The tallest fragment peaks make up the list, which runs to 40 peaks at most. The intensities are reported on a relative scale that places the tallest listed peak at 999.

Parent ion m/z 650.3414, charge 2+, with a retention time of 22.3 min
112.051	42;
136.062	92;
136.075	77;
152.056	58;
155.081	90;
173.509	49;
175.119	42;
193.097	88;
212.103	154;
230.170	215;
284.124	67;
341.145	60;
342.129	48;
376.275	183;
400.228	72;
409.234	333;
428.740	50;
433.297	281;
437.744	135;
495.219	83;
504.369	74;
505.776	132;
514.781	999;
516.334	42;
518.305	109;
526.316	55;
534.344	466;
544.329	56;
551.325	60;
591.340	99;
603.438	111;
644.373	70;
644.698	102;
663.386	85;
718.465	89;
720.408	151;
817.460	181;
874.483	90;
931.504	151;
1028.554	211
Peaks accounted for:
376.275,y1
433.297,y2
534.344,y3
663.386,y4
720.408,y5
817.460,y6
409.234,y6(2+)
874.483,y7
437.744,y7(2+)
931.504,y8
1028.554,y9
514.781,y9(2+)
516.334,y3-H2O
400.228,y6-H2O(2+)
428.740,y7-H2O(2+)
505.776,y9-H2O(2+)
155.081,int(PG)
212.103,int(PGG)
284.124,int(PGE)
341.145,int(GPGE)
495.219,int(PGGPGE)
230.170,tag ion
Interpretation: DGVPGGPGETGK(tmt) - 0.99
Modifications: a TMT 6/10/11-plex tag on K12; Molecular formula: C52[13C]4H91N14[15N]O20; Monoisotopic mass: 1298.6669 Da; Error: +1.0 ppm; Bonds covered: 9 of 11; Organism: Homo sapiens; Measured neutral mass: 1298.668 Da

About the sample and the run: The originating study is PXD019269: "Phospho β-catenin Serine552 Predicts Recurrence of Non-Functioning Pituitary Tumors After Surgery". Source species: Homo sapiens. Experimental condition: material: pituitary tumour tissue; clinical group: non-functioning pituitary tumour; extract: TiO2 phosphopeptide enrichment; tmt channels: non-invasive/non-recurrent (126), invasive (127, 129), recurrent (130); fraction: bRPLC fraction 2. Peptides were generated by digestion with trypsin. Tandem mass spectra were obtained on LTQ Orbitrap by means of HCD fragmentation.